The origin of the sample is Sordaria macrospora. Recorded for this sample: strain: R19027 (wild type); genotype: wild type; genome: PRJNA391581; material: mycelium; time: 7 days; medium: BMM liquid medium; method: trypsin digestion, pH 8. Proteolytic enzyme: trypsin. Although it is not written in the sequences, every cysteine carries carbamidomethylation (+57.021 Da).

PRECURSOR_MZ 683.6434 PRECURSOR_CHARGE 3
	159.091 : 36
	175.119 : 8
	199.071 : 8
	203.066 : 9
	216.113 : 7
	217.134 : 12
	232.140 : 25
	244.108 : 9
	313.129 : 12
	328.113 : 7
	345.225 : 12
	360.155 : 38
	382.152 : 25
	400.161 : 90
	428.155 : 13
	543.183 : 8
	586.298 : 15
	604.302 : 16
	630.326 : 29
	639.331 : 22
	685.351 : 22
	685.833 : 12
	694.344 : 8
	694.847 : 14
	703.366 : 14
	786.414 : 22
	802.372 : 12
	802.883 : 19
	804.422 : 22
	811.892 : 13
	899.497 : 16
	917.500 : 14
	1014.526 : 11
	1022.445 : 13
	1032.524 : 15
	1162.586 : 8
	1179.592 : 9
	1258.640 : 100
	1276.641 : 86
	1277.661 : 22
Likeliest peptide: no peptide assigned